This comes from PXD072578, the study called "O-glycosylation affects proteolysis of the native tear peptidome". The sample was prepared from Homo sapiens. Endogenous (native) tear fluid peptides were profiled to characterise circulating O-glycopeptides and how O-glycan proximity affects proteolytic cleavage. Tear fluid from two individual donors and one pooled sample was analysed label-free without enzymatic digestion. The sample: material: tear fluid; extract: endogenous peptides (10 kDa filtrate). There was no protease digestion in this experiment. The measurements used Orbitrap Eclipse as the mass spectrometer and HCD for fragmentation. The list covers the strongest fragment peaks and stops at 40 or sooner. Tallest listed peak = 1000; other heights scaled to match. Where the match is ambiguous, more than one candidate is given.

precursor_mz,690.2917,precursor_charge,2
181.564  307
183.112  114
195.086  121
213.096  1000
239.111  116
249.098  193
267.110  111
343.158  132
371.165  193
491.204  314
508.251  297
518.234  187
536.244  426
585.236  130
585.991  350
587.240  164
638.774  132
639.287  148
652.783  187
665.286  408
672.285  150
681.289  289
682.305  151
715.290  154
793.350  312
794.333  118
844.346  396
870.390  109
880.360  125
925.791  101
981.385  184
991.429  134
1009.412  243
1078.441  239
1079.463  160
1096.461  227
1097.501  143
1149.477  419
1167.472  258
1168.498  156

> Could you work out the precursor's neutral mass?
Take the m/z, subtract 1.00728, multiply what remains by 2, and you get 1378.569 Da.

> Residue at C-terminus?
G = glycine.

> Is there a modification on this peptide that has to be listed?
Yes, this peptide carries cyclisation to pyroglutamate on the N-terminus.

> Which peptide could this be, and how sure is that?
[-17.0265]-QVSTHEQSESAHG
Certainty: 0.99

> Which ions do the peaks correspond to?
183.112	a2
195.086	y2-H2O
213.096	y2
239.111	int(TH)
249.098	int(HE-H2O)
267.110	int(HE)
371.165	y4
491.204	y9^2
508.251	a5
518.234	b5-H2O
536.244	b5
585.236	y11^2
587.240	y6
652.783	b12^2
665.286	b6
681.289	parent-H2O^2
715.290	y7
793.350	b7
844.346	y8
981.385	y9
991.429	b9-H2O
1009.412	b9
1078.441	b10-H2O
1096.461	b10
1149.477	b11-H2O
1167.472	b11

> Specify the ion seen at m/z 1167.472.
Ion: b11. m/z: 1167.472. Corresponds to the first 11 residues (QVSTHEQSESA), charge 1+.

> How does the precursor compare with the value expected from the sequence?
By calculation the m/z is 690.2947, which means an error of -4.4 ppm.

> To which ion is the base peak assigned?
mz=213.096; ion=y2; description=the last 2 residues (HG), charge 1+

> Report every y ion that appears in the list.
y2, y4, y6, y7, y8, y9 and y11.